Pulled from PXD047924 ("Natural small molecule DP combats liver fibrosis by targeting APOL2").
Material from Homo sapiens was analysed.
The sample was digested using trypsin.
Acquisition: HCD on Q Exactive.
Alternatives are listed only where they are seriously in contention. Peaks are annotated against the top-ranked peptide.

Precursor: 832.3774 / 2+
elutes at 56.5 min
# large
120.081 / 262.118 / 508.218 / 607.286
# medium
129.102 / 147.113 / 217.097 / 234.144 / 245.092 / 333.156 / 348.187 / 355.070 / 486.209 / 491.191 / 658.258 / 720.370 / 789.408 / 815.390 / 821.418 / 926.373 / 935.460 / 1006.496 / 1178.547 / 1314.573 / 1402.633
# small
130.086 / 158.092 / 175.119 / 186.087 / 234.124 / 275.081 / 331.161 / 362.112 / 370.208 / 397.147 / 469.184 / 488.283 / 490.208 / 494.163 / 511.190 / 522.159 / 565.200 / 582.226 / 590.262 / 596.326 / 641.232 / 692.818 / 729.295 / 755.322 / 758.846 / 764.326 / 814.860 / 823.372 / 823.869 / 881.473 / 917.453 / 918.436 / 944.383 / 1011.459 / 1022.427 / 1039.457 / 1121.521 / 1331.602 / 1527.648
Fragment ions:
ion	m/z
y1	147.113
y2	234.144
y3	348.187
y4	508.218
y5	607.286
y6	720.370
y7	821.418
y8	935.460
y9	1006.496
y10	1121.521
y11	1178.547
y12	1331.602
y13	1402.633
y14++	758.846
b2	262.118
b3	333.156
b4	486.209
b6	658.258
b7	729.295
b9	944.383
y1-H2O	129.102
y1-NH3	130.086
y3-NH3	331.161
y4-H2O	490.208
y4-NH3	491.191
y5-NH3	590.262
y8-H2O	917.453
y8-NH3	918.436
y12-NH3	1314.573
y13-H2O++	692.818
b2-NH3	245.092
b4-NH3	469.184
b6-NH3	641.232
b9-H2O	926.373
b10-H2O	1039.457
a2	234.124
precursor-H2O++	823.372
precursor-NH3++	823.869
internal NA-CO	158.092
internal NA	186.087
internal C(cam)N	275.081
internal C(cam)NS	362.112
internal AH(ox)GD	397.147
Imm-F	120.081
Top hit: FNAH(ox)GDANTIVC(cam)NSK
Assignment confidence: good, 90%
Other contenders: none
Molecular formula: C68H106N22O25S; Error: -1.1 ppm; Matched intensity: 82%; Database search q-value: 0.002; Source protein: Galectin-1 (LGALS1, P09382); Organism: Homo sapiens